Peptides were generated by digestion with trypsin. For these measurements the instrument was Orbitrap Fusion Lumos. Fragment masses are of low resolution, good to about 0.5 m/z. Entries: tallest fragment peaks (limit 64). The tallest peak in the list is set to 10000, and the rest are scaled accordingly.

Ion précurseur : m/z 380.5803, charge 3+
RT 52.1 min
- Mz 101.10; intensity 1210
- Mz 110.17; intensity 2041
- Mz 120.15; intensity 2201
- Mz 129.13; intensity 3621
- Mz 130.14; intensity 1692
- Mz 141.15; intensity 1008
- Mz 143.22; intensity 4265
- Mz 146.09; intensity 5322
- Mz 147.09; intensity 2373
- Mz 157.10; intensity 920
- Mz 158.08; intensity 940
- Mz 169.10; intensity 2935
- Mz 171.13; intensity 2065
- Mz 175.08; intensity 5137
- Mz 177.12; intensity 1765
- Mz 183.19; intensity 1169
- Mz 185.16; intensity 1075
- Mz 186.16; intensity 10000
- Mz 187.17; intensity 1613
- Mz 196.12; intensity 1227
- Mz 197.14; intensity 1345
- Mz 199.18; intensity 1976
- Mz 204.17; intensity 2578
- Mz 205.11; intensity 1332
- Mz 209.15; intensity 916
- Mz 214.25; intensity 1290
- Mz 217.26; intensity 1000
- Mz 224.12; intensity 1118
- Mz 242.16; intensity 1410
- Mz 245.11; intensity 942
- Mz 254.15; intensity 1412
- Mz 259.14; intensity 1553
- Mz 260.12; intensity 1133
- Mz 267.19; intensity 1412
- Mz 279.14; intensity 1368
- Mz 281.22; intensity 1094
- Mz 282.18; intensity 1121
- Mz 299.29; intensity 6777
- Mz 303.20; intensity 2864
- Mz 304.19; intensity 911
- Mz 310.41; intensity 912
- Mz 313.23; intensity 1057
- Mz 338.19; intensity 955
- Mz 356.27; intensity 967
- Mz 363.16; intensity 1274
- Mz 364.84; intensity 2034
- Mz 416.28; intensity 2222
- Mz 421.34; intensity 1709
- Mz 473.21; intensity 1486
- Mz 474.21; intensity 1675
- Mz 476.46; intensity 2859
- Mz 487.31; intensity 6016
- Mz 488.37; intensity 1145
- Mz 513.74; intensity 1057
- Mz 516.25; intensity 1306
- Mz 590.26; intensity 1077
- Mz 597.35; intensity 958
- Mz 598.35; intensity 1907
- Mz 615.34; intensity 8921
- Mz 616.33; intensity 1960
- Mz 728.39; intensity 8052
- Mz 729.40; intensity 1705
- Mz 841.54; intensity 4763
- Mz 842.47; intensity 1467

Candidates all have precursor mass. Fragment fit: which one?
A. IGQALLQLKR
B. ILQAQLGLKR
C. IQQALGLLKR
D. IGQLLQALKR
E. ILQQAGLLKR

Option D, IGQLLQALKR. Number of matched b and y ions: 8 for A, 5 for B, 5 for C, 12 for D and 4 for E.

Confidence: 99%
Explained peaks:
* 143.22 = a(2)
* 157.10 = y(1)-H2O
* 158.08 = y(1)-NH3
* 171.13 = b(2)
* 175.08 = y(1)
* 299.29 = b(3)
* 303.20 = y(2)
* 364.84 = y(6)^2
* 416.28 = y(3)
* 421.34 = y(7)^2
* 487.31 = y(4)
* 488.37 = y(4) 13C
* 513.74 = y(9)^2
* 615.34 = y(5)
* 616.33 = y(5) 13C
* 728.39 = y(6)
* 729.40 = y(6) 13C
* 841.54 = y(7)
* 842.47 = y(7) 13C